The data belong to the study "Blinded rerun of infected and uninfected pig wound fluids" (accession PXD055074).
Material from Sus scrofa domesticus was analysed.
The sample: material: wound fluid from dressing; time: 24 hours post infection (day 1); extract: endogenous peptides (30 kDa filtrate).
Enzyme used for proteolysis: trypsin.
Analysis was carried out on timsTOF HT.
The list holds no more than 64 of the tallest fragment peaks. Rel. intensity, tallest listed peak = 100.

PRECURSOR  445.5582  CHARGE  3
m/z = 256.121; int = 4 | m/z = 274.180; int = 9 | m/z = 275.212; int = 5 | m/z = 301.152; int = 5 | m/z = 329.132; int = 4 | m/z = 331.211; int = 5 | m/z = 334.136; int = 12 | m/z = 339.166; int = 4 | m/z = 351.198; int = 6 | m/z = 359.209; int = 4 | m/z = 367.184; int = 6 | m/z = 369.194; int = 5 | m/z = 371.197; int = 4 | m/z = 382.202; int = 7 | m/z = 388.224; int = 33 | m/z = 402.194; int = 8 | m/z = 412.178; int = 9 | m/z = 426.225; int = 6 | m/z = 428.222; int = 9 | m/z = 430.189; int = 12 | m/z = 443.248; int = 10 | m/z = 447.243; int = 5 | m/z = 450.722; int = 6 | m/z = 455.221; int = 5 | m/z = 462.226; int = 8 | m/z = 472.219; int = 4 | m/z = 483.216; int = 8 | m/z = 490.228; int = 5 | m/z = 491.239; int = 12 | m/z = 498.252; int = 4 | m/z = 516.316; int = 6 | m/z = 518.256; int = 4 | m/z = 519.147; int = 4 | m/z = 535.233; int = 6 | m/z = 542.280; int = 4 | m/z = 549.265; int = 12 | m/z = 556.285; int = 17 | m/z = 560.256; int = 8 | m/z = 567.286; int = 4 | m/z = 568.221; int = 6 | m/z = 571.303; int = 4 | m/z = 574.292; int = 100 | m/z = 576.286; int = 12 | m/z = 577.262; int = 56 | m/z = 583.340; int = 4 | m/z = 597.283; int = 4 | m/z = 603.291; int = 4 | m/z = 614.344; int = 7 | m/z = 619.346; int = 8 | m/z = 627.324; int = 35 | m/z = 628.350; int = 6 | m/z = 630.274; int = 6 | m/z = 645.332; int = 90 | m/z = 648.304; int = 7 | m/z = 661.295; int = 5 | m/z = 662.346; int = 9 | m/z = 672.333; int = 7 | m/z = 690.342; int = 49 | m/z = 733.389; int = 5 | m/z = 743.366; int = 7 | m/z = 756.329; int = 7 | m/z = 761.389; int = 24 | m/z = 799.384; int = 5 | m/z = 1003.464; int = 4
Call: DKGEFLAEGGGVR
Reliability: almost certain
Cleavages seen: 7 of 12
Peptide ends: one end was not made by the enzyme
Assigned peaks: 301.152 is b3, 331.211 is y3, 371.197 is y4-NH3, 388.224 is y4, 412.178 is b4-H2O, 428.222 is y5-NH3, 430.189 is b4, 549.265 is a5, 556.285 is y6-H2O, 574.292 is y6, 577.262 is b5, 627.324 is y7-H2O, 645.332 is y7, 672.333 is b6-H2O, 690.342 is b6, 733.389 is a7, 743.366 is b7-H2O, 761.389 is b7